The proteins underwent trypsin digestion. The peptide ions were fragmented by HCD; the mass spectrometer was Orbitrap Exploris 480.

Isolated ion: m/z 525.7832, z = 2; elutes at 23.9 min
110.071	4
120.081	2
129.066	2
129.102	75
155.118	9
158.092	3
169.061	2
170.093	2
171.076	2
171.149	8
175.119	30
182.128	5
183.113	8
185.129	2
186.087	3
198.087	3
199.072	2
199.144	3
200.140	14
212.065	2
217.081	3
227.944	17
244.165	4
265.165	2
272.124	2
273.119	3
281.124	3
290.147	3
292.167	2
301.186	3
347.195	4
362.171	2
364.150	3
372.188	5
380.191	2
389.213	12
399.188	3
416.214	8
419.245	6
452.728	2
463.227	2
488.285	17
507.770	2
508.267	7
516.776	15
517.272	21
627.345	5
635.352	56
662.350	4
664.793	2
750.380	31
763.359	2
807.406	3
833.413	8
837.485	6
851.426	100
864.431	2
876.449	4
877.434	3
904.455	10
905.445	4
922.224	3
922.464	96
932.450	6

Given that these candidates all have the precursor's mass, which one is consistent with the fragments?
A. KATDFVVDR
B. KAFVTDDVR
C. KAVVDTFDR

A, that is, KATDFVVDR.

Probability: 99%
Peaks accounted for: imm F at 120.081; y1-NH3 at 158.092; internal VV-CO at 171.149; y1 at 175.119; b2-H2O at 182.128; b2-NH3 at 183.113; internal TD-H2O at 199.072; internal VV at 199.144; b2 at 200.140; internal TD at 217.081; y2-NH3 at 273.119; y2 at 290.147; b3 at 301.186; internal DFV at 362.171; internal TDF at 364.150; y3-NH3 at 372.188; y3 at 389.213; b4-NH3 at 399.188; b4 at 416.214; y8-H2O++ at 452.728; y4 at 488.285; precursor-H2O++ at 516.776; precursor-NH3++ at 517.272; y5 at 635.352; b6 at 662.350; y6 at 750.380; y7-H2O at 833.413; y7 at 851.426; b8 at 876.449; y8-H2O at 904.455; y8-NH3 at 905.445; y8 at 922.464